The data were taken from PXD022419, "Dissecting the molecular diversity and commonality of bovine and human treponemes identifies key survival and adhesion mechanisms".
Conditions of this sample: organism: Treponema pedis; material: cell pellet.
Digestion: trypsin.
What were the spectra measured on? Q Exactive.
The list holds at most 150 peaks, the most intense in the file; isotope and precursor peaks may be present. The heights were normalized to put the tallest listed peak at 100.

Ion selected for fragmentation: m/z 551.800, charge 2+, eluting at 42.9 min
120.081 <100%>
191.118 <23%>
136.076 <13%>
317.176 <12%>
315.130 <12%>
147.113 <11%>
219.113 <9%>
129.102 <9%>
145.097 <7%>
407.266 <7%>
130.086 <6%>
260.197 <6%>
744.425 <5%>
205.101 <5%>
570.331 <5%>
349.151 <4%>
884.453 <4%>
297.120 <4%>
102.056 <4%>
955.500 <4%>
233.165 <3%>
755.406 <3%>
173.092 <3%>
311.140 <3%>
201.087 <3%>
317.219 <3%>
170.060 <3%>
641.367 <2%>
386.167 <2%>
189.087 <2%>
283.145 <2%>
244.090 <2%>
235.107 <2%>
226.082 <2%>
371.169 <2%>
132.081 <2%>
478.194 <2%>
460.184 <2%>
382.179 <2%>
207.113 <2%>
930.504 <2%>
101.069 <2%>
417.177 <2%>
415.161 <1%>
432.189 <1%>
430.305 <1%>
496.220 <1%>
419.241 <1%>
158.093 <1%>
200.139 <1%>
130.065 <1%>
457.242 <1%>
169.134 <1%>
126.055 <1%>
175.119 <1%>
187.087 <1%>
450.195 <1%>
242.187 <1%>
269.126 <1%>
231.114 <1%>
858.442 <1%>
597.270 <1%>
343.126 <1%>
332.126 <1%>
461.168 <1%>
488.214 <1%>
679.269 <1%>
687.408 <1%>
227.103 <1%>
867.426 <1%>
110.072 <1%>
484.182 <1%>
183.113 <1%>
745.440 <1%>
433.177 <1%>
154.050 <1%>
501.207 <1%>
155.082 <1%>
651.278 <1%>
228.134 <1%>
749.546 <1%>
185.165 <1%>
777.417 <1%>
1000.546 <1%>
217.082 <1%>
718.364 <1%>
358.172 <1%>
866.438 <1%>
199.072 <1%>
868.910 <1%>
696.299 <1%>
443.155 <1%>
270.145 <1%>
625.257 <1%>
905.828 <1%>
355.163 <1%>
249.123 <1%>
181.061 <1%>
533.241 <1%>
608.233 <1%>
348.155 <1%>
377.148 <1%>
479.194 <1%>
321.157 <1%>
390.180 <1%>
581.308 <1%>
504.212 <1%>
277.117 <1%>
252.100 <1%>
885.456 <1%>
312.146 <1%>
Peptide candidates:
1. TAWGEQIGLK, very likely
Formula: C50H79N13O15
Fragment ions:
m/z 101.069: imm Q
m/z 102.056: imm E
m/z 129.102: y1-H2O
m/z 130.086: y1-NH3
m/z 145.097: a2
m/z 147.113: y1
m/z 155.082: b2-H2O
m/z 173.092: b2
m/z 242.187: y2-H2O
m/z 260.197: y2
m/z 317.219: y3
m/z 430.305: y4
m/z 457.242: y8-NH3++
m/z 687.408: y6
m/z 744.425: y7
m/z 930.504: y8
Probably co-isolated: FAENAYFIK [z=2] - b2 219.113, b3 348.155, y3 407.266, y4 570.331, y5 641.367, b6 696.299, y6 755.406, y7 884.453